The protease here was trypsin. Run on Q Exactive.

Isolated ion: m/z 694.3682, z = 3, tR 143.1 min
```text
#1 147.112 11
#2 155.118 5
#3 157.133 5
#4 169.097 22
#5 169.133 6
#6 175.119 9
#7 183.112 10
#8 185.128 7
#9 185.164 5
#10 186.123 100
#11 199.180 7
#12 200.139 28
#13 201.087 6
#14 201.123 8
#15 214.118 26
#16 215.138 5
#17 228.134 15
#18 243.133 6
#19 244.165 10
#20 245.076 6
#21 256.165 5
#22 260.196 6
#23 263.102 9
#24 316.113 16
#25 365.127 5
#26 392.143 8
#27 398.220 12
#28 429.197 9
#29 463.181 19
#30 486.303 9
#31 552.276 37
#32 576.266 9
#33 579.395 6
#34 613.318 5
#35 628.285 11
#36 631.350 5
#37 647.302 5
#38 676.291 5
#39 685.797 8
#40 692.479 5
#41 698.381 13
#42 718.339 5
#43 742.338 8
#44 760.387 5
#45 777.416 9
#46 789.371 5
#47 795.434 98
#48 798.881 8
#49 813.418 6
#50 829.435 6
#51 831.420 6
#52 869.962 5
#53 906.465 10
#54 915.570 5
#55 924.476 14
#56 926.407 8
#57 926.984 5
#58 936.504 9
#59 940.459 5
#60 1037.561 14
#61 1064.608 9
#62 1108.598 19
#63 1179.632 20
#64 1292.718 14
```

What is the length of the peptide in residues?
19 residues in total.

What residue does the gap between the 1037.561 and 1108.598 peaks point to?
The residue mass of alanine (A) is 71.037, which matches the gap of 71.037.

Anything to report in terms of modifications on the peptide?
Modifications to report: none.

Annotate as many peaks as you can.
[(186.123, "a2"), (795.434, "y7"), (552.276, "internal PPDNK"), (214.118, "b2"), (1179.632, "y11"), (1108.598, "y10"), (463.181, "internal FDEA"), (316.113, "internal DEA"), (924.476, "y8"), (1292.718, "y12"), (1037.561, "y9"), (698.381, "y6"), (398.220, "y7^2"), (147.112, "y1"), (244.165, "y2"), (906.465, "y8-H2O"), (263.102, "internal FD"), (429.197, "internal DEAI"), (777.416, "y7-H2O"), (486.303, "y4"), (392.143, "internal FDE"), (185.128, "internal AI"), (201.087, "internal EA"), (243.133, "internal LE"), (245.076, "internal DE"), (157.133, "internal AI-CO"), (789.371, "b7"), (256.165, "internal LAA"), (215.138, "internal LE-CO"), (676.291, "b6")]

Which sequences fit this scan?
1. NVFDEAILAALEPPDNKPK, 0.99

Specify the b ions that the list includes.
b2, b6 and b7.